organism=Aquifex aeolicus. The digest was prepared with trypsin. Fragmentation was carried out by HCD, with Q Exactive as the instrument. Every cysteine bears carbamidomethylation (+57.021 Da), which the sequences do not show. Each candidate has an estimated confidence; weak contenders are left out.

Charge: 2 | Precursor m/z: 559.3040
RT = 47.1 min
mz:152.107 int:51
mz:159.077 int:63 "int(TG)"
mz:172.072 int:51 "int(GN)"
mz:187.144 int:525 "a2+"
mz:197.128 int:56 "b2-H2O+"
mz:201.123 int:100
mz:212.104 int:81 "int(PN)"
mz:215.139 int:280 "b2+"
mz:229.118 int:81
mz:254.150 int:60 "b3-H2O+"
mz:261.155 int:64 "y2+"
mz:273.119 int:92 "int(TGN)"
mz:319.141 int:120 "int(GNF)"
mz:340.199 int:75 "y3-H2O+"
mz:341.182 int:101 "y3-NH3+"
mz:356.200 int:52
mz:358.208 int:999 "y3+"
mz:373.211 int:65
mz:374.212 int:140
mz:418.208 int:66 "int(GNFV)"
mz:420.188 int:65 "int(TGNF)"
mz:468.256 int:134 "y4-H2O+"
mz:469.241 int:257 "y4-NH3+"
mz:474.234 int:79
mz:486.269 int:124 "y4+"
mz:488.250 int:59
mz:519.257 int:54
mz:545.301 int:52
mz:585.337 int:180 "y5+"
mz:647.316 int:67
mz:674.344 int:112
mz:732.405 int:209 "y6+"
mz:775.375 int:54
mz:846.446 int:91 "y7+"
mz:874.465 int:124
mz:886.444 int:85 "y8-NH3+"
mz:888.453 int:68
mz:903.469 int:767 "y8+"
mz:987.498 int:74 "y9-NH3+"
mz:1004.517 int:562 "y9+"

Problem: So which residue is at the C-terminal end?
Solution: K (lysine).

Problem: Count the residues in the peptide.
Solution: Its length is 10 residues.

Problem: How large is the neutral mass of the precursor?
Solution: 1116.593 Da; that is (m/z − 1.00728) times 2.

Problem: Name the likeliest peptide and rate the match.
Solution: ITGNFVQPNK
How sure: 99%

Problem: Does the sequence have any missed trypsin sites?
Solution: No, none.

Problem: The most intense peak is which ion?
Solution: The peak at m/z 358.208 is the ion y3+, which here means the last 3 residues (PNK), charge 1+.

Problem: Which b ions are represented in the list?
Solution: b2.

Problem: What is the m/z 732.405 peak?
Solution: That peak, m/z 732.405, is y6+: the last 6 residues (FVQPNK), charge 1+.